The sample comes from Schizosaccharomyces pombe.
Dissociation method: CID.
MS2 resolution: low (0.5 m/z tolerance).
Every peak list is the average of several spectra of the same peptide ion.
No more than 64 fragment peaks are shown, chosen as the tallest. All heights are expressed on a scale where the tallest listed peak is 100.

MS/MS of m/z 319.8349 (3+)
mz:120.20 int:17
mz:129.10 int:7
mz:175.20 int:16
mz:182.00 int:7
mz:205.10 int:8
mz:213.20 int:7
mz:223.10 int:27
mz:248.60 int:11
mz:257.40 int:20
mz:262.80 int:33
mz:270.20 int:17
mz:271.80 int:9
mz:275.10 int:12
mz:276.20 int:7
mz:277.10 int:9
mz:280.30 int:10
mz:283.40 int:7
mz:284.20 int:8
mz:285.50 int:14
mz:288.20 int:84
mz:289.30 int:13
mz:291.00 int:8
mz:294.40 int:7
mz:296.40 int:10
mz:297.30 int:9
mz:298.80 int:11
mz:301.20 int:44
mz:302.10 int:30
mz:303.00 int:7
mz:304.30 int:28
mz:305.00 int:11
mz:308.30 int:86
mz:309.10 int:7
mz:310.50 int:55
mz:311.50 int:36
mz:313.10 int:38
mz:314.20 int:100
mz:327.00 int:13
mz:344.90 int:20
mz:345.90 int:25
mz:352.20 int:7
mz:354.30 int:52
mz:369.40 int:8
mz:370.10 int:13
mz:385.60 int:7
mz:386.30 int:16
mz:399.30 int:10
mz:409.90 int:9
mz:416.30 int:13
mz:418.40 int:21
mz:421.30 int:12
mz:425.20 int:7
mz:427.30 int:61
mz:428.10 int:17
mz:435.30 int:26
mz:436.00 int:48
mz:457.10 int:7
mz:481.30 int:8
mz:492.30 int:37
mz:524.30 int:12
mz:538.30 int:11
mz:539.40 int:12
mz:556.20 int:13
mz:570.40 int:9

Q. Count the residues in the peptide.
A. Residues: 8.

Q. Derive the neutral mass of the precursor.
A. 956.483 Da, which is the difference m/z − 1.00728 multiplied by 3.

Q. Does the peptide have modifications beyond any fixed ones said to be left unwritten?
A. No, none to report.

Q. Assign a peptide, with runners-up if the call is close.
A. SYHGPQLR
ID confidence: 0.99

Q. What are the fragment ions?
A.
ion	m/z
precursor-18(3+)	314.20
y2	288.20
y6(2+)	354.30
y7(2+)	436.00
b4(2+) or a2	223.10
y4(2+)	257.40
y2-18	270.20
y1	175.20
y3	416.30
y5	570.40
b5(2+)	271.80